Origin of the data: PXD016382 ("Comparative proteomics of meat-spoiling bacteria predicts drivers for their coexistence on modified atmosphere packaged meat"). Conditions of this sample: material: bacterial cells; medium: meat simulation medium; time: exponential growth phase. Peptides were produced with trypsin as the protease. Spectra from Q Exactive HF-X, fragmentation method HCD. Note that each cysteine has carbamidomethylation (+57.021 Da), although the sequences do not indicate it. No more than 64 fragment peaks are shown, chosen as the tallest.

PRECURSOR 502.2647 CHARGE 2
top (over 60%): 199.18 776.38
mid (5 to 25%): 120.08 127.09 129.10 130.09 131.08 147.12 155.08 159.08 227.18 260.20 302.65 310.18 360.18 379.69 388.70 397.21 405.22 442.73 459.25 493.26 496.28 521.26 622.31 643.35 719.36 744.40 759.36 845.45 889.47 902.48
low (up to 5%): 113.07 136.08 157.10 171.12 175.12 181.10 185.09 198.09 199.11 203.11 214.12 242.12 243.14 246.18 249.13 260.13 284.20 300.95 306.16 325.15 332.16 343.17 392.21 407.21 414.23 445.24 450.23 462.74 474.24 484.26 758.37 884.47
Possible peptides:
* TGTTFVSYK [99%]
PTMs: none
Formula: C46H70N10O15
Share of listed intensity explained: 35%
Cleavages seen: 8 of 8
Neutral mass: 1002.515 Da
Stretches of unproven order: none
Ions assigned: 147.12 = y1 +K, 310.18 = y2 +Y, 397.21 = y3 +S, 496.28 = y4 +V, 643.35 = y5 +F, 744.40 = y6 +T, 845.45 = y7 +T, 902.48 = y8 +G, 159.08 = b2 +TG, 260.13 = b3 +T, 129.10 = y1-18, 130.09 = y1-17, 414.23 = y7-18(2+), 884.47 = y8-18, 442.73 = y8-18(2+), 242.12 = b3-18, 343.17 = b4-18, 131.08 = a2, 493.26 = p-18(2+), 120.08 = F immonium, 136.08 = Y immonium
Probably mixed in: LLGPTNTMR (2+), giving 175.12 = y1, 227.18 = b2, 284.20 = b3, 306.16 = y2, 407.21 = y3, 521.26 = y4, 622.31 = y5, 719.36 = y6, 776.38 = y7, 889.47 = y8